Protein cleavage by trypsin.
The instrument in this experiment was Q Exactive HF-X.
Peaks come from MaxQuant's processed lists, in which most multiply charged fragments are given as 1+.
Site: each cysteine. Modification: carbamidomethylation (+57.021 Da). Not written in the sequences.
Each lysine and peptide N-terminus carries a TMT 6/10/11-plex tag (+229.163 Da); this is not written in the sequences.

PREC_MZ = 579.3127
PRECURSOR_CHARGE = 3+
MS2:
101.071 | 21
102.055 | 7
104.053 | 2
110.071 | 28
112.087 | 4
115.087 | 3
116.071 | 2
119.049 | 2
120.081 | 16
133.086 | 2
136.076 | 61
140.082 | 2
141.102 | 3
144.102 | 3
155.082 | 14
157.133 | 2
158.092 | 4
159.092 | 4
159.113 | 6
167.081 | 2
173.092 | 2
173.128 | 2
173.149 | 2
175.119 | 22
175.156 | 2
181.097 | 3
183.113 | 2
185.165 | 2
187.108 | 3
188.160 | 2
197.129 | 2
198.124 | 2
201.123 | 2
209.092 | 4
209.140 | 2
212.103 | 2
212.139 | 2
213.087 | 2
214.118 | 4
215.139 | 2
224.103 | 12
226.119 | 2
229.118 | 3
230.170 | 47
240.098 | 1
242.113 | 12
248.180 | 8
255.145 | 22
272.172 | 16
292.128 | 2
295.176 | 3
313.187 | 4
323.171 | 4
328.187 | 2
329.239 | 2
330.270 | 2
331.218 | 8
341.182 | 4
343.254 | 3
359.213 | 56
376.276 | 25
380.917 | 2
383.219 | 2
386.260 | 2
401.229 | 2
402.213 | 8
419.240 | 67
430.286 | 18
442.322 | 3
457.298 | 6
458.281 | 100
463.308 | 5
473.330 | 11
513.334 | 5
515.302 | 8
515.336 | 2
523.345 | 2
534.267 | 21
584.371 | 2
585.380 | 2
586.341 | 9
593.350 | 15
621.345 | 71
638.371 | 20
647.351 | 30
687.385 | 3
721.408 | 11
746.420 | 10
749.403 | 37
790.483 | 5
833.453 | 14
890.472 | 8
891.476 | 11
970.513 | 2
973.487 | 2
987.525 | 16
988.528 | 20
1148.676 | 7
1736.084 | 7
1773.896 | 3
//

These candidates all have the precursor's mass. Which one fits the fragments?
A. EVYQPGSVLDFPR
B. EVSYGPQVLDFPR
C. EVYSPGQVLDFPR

Answer: A (EVYQPGSVLDFPR). The b and y ion matches total 13 for A, 8 for B and 9 for C.

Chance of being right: 0.99
Peaks accounted for:
175.119,y1
272.172,y2
419.240,y3
534.267,y4
647.351,y5
746.420,y6
833.453,y7
890.472,y8
987.525,y9
359.213,b1
458.281,b2
621.345,b3
749.403,b4
158.092,y1-17
255.145,y2-17
401.229,y3-18
402.213,y3-17
973.487,b7-17
331.218,a1
430.286,a2
593.350,a3
721.408,a4
155.082,internal PG
159.113,internal SV-28
187.108,internal SV
198.124,internal QP-28
201.123,internal LD-28
224.103,internal PGS-18
226.119,internal QP
229.118,internal LD
242.113,internal PGS
292.128,internal YQ
328.187,internal VLD
341.182,internal PGSV
101.071,Q immonium
102.055,E immonium
112.087,R-17 immonium
120.081,F immonium
136.076,Y immonium
230.170,whole tag